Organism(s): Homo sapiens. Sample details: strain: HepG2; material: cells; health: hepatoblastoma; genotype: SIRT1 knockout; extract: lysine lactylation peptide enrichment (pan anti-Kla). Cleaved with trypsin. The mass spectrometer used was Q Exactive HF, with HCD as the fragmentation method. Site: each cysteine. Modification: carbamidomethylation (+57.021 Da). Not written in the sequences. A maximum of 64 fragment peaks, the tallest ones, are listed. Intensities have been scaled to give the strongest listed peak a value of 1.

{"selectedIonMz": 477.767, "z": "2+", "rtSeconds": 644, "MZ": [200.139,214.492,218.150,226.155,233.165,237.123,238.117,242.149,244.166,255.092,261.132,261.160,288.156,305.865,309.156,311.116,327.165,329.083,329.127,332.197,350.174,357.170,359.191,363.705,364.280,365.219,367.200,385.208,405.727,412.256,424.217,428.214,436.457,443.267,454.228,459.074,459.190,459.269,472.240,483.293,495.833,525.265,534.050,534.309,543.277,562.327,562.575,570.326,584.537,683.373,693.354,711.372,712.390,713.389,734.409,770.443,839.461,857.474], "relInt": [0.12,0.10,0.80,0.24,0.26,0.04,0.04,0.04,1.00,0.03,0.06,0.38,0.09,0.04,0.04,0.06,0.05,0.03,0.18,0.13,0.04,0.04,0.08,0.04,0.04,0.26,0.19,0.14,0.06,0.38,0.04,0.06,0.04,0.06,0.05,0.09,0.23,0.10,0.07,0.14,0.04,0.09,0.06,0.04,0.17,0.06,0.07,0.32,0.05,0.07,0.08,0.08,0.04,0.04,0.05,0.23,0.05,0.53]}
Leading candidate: PSK[Lactyl]SAPAPK
Confidence: 0.90
Intensity explained: 51% | Backbone bonds with an ion: 6 of 8 | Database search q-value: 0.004 | Observed mass: 953.519 Da | Cleavage: one end was not made by the enzyme | Residues the ladder does not order: P6-A7, P8-K9
Fragment assignments: 244.166 y2, 412.256 y4, 483.293 y5, 242.149 y5++, 570.326 y6, 770.443 y7, 857.474 y8, 385.208 b3, 472.240 b4, 543.277 b5, 711.372 b7, 226.155 y2-H2O, 839.461 y8-H2O, 367.200 b3-H2O, 454.228 b4-H2O, 525.265 b5-H2O, 693.354 b7-H2O, 683.373 a7, 288.156 int SK[Lactyl], 327.165 int SAPA, 359.191 int K[Lactyl]SA